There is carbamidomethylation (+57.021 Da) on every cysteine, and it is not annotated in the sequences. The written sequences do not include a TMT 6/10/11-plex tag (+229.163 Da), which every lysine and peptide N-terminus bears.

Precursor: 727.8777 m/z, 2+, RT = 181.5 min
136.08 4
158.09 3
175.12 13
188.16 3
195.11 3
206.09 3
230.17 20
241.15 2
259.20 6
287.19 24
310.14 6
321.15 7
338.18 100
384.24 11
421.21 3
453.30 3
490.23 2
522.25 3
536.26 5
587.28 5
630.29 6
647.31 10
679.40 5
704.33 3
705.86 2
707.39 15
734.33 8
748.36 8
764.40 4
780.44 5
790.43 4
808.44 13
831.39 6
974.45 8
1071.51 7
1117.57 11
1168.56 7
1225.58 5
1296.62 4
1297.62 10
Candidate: GPPPETPPDYR
Match probability: 0.99
Lower-ranked matches: none in contention
PTMs: only the fixed ones | Molecular formula: C63[13C]4H100N15[15N]O20 | Monoisotopic mass: 1453.7404 Da | Matched intensity: 85% | Bonds covered: 7 of 10 | Protein match: Radial spike protein 8 (RSP8, Q27YU6) | Residues: 355-365 | Protein's organism: Chlamydomonas reinhardtii | Observed mass: 1453.741 Da | Order taken from the database: P4-E5, P7-D9
Assigned peaks:
mz,ion
175.12,y1 +R
338.18,y2 +Y
647.31,y5 +PPD
748.36,y6 +T
974.45,y8 +PE
1071.51,y9 +P
536.26,y9²⁺
1168.56,y10 +P
287.19,b1 +G
384.24,b2 +P
707.39,b5 +PPE
808.44,b6 +T
1117.57,b9 +PPD
158.09,y1-NH3
321.15,y2-NH3
630.29,y5-NH3
790.43,b6-H2O
259.20,a1
453.30,a3
679.40,a5
780.44,a6
195.11,internal PP
310.14,internal PPD
421.21,internal PPPE
522.25,internal PPPET
136.08,Y immonium
230.17,whole tag

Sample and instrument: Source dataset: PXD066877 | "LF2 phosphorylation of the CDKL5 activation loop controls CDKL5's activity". Origin (species): Chlamydomonas reinhardtii. Sample details: method: TMT 6-plex, Q Exactive Plus. Digestion: trypsin. Fragment ions were generated by HCD.